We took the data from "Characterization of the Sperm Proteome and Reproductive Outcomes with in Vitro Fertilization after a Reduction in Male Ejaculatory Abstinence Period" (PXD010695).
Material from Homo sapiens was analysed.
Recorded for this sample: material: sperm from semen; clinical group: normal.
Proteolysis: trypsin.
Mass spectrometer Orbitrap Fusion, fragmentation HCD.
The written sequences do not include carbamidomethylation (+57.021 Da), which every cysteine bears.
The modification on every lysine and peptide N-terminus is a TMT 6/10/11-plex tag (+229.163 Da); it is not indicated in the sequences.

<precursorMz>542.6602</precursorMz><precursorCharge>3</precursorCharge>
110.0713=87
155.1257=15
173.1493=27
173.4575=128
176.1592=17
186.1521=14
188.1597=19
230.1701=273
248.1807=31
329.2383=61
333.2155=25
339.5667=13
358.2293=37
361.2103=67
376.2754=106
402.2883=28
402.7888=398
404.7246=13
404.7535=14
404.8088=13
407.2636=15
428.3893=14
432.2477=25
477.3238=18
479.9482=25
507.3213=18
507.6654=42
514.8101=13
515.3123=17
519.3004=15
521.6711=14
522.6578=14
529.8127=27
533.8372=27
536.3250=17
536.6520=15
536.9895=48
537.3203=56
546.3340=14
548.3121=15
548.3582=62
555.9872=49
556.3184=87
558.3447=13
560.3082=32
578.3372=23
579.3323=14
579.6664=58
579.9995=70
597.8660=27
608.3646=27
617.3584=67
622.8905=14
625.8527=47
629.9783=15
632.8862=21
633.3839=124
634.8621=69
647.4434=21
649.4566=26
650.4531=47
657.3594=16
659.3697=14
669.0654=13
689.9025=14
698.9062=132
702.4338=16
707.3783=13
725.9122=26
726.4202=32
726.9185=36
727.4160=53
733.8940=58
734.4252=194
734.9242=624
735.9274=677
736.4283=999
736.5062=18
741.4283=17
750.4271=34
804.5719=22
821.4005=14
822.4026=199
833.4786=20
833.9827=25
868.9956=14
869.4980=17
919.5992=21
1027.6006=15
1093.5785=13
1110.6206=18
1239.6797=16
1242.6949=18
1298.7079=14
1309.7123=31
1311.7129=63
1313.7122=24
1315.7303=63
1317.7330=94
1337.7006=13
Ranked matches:
* MAQFDAKK	0.99
PTMs: only the fixed ones | Formula: C65[13C]12H127N14[15N]3O18S | Precursor mass error: +0.5 ppm | Explained intensity: 24% | Bond coverage: 6 of 7 | Species: Homo sapiens | Order not shown by the fragments: A6-K7
Fragment ions:
m/z 402.7888: y3++
m/z 230.1701: cleaved tag
m/z 822.4026: b5
m/z 633.3839: y7++
m/z 376.2754: y1
m/z 361.2103: b1
m/z 537.3203: parent-NH3+++ isotope
m/z 536.9895: parent-NH3+++
m/z 625.8527: b7++
m/z 560.3082: b3
m/z 597.8660: y6++
m/z 533.8372: y5++
m/z 432.2477: b2
m/z 333.2155: a1
m/z 804.5719: y3
m/z 919.5992: y4
m/z 536.6520: parent-H2O+++
m/z 707.3783: b4